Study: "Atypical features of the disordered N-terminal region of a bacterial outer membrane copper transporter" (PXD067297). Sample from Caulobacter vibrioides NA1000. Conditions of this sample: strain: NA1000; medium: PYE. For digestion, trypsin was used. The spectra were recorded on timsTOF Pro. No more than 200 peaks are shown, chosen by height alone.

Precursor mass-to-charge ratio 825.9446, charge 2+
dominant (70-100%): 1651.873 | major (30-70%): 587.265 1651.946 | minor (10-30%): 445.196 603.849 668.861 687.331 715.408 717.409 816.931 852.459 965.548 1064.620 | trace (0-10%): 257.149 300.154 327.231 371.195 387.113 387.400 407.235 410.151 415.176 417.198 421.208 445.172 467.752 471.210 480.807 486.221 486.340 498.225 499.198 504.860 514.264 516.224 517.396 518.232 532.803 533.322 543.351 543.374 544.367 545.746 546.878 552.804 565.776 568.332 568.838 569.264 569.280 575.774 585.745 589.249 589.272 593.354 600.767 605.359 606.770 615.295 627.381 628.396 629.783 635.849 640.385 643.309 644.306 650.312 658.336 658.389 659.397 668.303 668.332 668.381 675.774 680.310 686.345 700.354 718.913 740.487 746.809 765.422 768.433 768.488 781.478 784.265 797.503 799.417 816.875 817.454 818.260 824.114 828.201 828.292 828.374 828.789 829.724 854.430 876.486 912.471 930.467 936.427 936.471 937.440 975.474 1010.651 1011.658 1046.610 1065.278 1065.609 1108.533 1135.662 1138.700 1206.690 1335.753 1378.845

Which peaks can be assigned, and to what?
486.340  y4
543.351  y5 +G
658.389  y6 +D
715.408  y7 +G
852.459  y8 +H
965.548  y9 +L
1064.620  y10 +V
1135.662  y11 +A
568.332  y11++
1206.690  y12 +A
603.849  y12++
1335.753  y13 +E
668.381  y13++
768.433  y15++ +TV
445.196  b4
516.224  b5 +A
587.265  b6 +A
686.345  b7 +V
799.417  b8 +L
936.471  b9 +H
1108.533  b11 +GD
640.385  y6-H2O
1046.610  y10-H2O
498.225  b5-H2O
569.264  b6-H2O
668.332  b7-H2O
975.474  b10-H2O
417.198  a4
658.336  a7
816.931  parent-H2O++
300.154  int(VEA)
371.195  int(VEAA)
568.838  y11++ isotope

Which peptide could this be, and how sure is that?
{"DTVEAAVLHGDGVLVR": "99%"}